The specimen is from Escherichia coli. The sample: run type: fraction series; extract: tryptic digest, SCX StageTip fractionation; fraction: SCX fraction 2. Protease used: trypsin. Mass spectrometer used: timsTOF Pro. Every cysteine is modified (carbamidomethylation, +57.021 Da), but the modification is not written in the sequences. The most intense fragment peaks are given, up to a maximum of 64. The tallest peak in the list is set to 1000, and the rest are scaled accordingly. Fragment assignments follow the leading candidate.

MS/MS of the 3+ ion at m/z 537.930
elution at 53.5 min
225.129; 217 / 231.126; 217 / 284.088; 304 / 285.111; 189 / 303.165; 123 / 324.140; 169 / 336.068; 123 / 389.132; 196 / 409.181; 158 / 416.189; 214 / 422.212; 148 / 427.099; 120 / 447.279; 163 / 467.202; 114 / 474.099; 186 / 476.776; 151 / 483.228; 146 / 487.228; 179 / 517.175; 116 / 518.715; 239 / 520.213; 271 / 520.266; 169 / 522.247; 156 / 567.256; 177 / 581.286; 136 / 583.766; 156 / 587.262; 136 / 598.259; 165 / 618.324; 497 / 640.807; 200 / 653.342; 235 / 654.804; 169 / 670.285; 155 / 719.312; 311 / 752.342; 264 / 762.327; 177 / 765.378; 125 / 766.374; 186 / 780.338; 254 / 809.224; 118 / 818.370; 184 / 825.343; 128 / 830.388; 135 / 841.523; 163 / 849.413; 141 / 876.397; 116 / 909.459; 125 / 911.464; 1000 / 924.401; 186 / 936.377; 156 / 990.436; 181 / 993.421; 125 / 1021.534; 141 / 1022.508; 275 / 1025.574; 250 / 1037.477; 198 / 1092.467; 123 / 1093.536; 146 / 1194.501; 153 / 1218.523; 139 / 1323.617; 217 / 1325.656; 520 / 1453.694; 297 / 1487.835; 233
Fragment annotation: 409.18 int(GHVD), 422.21 int(QGHV), 520.27 y9++, 618.32 y5, 911.46 y8, 1022.51 y9-NH3, 1092.47 b11-NH3, 1453.69 y13
What it could be: {"ASEGDIQGHVDGWIK": "90%"}
Modified residues: none | Elemental formula: C70H106N20O24 | Calculated monoisotopic mass: 1610.7689 Da | Intensity explained: 21% | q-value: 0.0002 | From protein: Glycine betaine/proline betaine-binding periplasmic protein (proX, P0AFM3) | Location: 298-312 | Measured neutral mass: 1610.768 Da | Order not fixed by the main ion series: A1-S2, E3-I6, G8-V10, D11-K15